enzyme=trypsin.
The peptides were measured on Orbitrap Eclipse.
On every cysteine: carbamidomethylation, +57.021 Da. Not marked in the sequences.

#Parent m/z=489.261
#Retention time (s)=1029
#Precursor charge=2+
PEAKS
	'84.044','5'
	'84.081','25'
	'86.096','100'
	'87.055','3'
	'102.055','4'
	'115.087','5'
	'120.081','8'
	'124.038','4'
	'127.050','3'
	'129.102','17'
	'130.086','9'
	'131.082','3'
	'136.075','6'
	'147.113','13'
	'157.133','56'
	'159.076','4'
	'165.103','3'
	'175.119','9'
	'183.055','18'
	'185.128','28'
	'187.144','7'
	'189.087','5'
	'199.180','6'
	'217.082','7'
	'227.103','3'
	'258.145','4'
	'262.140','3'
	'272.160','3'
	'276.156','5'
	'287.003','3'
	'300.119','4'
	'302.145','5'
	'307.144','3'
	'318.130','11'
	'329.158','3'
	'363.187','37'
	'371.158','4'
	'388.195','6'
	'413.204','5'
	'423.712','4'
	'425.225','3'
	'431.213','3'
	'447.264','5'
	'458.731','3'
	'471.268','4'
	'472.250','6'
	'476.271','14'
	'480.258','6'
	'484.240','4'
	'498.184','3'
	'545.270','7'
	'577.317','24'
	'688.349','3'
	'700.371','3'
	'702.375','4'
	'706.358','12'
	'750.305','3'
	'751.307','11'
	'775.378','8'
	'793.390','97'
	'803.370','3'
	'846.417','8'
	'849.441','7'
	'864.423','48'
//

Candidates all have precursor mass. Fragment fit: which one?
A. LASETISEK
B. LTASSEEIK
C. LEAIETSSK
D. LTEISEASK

LASETISEK, choice A.

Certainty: 99%
Fragment assignments:
mz,ion
147.113,y1
276.156,y2
363.187,y3
476.271,y4
577.317,y5
706.358,y6
793.390,y7
864.423,y8
185.128,b2
272.160,b3
702.375,b7
129.102,y1-H2O
130.086,y1-NH3
258.145,y2-H2O
688.349,y6-H2O
775.378,y7-H2O
388.195,y7-H2O++
846.417,y8-H2O
423.712,y8-H2O++
484.240,b5-H2O
157.133,a2
480.258,precursor-H2O++
131.082,int. AS-CO
159.076,int. AS
189.087,int. SE-CO
217.082,int. SE
300.119,int. SET-H2O
318.130,int. SET
431.213,int. SETI
84.044,Imm-E-H2O
84.081,Imm-K-NH3
86.096,Imm-L/I
102.055,Imm-E